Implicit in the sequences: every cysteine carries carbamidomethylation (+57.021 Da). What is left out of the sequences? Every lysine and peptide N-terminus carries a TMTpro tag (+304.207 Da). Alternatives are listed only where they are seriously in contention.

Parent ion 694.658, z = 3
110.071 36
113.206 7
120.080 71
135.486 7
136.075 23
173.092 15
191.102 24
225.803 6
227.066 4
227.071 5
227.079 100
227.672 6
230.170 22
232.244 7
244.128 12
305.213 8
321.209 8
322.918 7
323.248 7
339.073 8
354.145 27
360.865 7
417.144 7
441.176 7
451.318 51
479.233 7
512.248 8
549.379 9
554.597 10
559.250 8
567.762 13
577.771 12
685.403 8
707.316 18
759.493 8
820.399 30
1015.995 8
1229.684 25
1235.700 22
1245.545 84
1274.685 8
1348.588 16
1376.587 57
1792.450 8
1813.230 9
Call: DGDDLHCQMPISFATA
Confidence: good, 90%
Matched intensity: 45%
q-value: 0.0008
Measured neutral mass: 2080.952 Da
Order not shown by the fragments: D1-D4, P10-A14, T15-A16
Identified fragments: 191.10 -> y2 +TA; 707.32 -> b4; 820.40 -> b5 +L; 479.23 -> b6^2+ +H; 559.25 -> b7^2+ +C; 1245.55 -> b8 +Q; 1376.59 -> b9 +M; 173.09 -> y2-H2O; 244.13 -> y3-H2O; 1348.59 -> a9; 110.07 -> Imm-H; 120.08 -> Imm-F; 305.21 -> cleaved tag

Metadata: Cleavage enzyme: trypsin. The instrument used was Orbitrap Exploris 480. Processing: isotope clusters collapsed and converted to charge 1; other peaks left as measured.